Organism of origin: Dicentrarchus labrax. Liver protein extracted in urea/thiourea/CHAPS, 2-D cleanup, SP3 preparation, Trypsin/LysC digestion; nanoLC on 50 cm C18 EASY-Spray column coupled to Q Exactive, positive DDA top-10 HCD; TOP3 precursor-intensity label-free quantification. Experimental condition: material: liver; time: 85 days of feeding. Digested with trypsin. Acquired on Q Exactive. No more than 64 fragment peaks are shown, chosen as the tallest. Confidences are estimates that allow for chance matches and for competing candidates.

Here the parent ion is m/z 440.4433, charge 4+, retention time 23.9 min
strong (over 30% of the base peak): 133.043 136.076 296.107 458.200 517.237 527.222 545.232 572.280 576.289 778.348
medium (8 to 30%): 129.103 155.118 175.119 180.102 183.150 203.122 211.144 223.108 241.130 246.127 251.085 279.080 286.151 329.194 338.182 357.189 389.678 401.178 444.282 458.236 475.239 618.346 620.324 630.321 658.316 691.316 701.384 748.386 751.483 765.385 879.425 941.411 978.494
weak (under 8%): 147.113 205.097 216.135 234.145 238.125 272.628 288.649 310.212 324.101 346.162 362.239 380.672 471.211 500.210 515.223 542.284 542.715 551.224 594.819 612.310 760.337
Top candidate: REDGSIC(cam)YSDTHYR (0.99)
Modifications: carbamidomethylation on C7; Elemental formula: C72H107N23O27S; Calculated monoisotopic mass: 1757.7427 Da; Cleavages seen: 12 of 13; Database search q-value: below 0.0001; Protein match: alcohol dehydrogenase (NADP(+)) (akr1a1a, A0A8P4KB92); Species: Dicentrarchus labrax; Neutral mass: 1757.744 Da; Order not shown by the fragments: R1-E2
Peak annotations:
133.043,imm C(cam)
136.076,imm Y
175.119,y1
238.125,y3^2+
286.151,b2
288.649,y4^2+
296.107,internal C(cam)Y-CO
324.101,internal C(cam)Y
338.182,y2
346.162,y5^2+
380.672,y6-H2O^2+
389.678,y6^2+
401.178,b3
458.200,b4
471.211,y7^2+
475.239,y3
517.237,a5
527.222,b5-H2O
542.715,y8-NH3^2+
545.232,b5
551.224,y8^2+
576.289,y4
630.321,a6
658.316,b6
691.316,y5
760.337,y6-H2O
778.348,y6
941.411,y7
Looks chimeric with: REATNPLVMQEESKK (4+, m/z 440.73): y1 147.113, b3 357.189, y3 362.239, b4 458.236, b5 572.280, y5 620.324, y6 748.386, y7 879.425, y8 978.494